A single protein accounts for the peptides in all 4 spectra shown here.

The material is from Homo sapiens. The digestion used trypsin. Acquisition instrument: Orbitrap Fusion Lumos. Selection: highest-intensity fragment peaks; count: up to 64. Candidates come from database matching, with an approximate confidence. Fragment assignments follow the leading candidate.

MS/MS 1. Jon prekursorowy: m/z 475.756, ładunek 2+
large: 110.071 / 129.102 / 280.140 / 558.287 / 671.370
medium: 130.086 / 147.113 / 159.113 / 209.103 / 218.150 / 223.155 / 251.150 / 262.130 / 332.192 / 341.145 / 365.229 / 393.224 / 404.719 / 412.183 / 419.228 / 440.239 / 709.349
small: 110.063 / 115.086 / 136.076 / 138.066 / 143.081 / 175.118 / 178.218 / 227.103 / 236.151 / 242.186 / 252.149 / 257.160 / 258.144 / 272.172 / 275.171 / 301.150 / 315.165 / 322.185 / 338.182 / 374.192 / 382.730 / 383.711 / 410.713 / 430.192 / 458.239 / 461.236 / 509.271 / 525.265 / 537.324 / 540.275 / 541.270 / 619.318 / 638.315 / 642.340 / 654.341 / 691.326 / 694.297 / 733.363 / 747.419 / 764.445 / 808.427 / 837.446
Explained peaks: y1 (147.113); y2 (218.150); y3 (332.192); y4 (461.236); y5 (558.287); y6 (671.370); y7 (808.427); y7^2 (404.719); y8^2 (440.239); b2 (143.081); b3 (280.140); b4 (393.224); b6 (619.318); b7 (733.363); y1-H2O (129.102); y1-NH3 (130.086); y3-NH3 (315.165); y5-H2O (540.275); y6-NH3 (654.341); b3-H2O (262.130); a2 (115.086); a4 (365.229); int. AH (209.103); int. HI-CO (223.155); int. PE (227.103); int. HI (251.150); int. AHI (322.185); int. PEN (341.145); int. PENA (412.183); imm(H) (110.071)
Candidate peptides:
- AAHIPENAK (99%)

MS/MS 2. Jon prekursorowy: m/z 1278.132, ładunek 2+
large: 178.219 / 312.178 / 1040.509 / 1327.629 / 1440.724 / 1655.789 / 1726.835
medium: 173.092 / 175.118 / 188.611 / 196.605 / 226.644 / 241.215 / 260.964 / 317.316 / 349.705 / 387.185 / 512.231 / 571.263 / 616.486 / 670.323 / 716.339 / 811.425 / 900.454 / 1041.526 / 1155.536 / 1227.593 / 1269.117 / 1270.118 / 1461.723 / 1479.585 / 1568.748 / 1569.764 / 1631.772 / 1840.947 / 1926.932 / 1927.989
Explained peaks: y1 (175.118); y2 (312.178); y5 (571.263); y6 (670.323); y9 (1040.509); y10 (1155.536); y12 (1327.629); y13 (1440.724); y14 (1568.748); y15 (1655.789); y16 (1726.835); y18 (1926.932); y23^2 (1227.593); b2 (173.092); b4 (387.185); b7 (716.339); b9 (900.454); b8-H2O (811.425); precursor-H2O^2 (1269.117); y14 13C (1569.764)
Candidate peptides:
- TAVDLESLASQLTADLQEVSGDHR (99%)

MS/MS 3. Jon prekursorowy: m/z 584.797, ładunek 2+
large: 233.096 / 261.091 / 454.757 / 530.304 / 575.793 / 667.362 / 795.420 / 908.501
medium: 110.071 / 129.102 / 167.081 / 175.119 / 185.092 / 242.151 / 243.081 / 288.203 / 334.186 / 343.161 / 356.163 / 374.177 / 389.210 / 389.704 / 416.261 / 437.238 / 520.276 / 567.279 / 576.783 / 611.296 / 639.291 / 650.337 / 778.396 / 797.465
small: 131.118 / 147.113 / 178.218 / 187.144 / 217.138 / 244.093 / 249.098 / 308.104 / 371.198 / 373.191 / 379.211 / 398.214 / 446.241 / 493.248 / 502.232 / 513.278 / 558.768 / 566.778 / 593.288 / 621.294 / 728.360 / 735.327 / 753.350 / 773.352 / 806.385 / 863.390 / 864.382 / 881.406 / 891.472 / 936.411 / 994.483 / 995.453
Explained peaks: y1 (175.119); y2 (288.203); y3 (416.261); y4 (530.304); y5 (667.362); y5^2 (334.186); y6 (795.420); y6^2 (398.214); y7 (908.501); y7^2 (454.757); y8^2 (520.276); b2 (261.091); b3 (374.177); b4 (502.232); b5 (639.291); b8 (994.483); y4-NH3 (513.278); y5-NH3 (650.337); y6-NH3 (778.396); y6-NH3^2 (389.704); y7-NH3 (891.472); y7-NH3^2 (446.241); b2-H2O (243.081); b3-H2O (356.163); b6-H2O (735.327); b7-H2O (863.390); a2 (233.096); a5 (611.296); precursor-H2O^2 (575.793); int. LQ (242.151); int. MLQ (373.191); int. LQH (379.211); int. LQHN (493.248); imm(H) (110.071)
Candidate peptides:
- EMLQHNQLR (99%)

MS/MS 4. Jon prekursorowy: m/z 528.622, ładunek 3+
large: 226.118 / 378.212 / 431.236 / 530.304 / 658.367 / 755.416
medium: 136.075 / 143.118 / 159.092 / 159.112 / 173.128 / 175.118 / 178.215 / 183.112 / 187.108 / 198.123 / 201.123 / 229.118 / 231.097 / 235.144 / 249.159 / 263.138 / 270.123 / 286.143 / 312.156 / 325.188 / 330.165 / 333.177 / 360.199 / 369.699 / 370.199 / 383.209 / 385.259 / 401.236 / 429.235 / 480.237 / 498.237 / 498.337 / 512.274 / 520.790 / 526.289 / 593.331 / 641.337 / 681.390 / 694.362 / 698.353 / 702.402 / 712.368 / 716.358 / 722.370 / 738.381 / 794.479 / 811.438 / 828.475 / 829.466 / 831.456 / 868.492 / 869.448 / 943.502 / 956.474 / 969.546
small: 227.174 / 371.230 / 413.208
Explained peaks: y1 (175.118); y3 (360.199); y4 (431.236); y5 (530.304); y6 (658.367); y7 (755.416); y7^2 (378.212); y8 (868.492); y9 (969.546); b2 (201.123); b3 (330.165); b4 (429.235); b6 (716.358); y6-NH3 (641.337); y7-NH3 (738.381); y7-NH3^2 (369.699); b2-H2O (183.112); b3-H2O (312.156); b6-H2O (698.353); b7-H2O (811.438); a2 (173.128); a4 (401.236); int. PQ-CO (198.123); int. PQ (226.118); int. EV (229.118); int. TE (231.097); int. PQV (325.188); imm(W) (159.092)
Candidate peptides:
- VTEVWTLPQVAGQR (99%)

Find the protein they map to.
Retinol-binding protein 3 (RBP3, P10745).

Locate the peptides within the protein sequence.
TAVDLESLASQLTADLQEVSGDHR (675-698), VTEVWTLPQVAGQR (820-833), AAHIPENAK (1000-1008), EMLQHNQLR (1228-1236).

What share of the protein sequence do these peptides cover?
They cover 4% of the protein, 56 of its 1247 residues.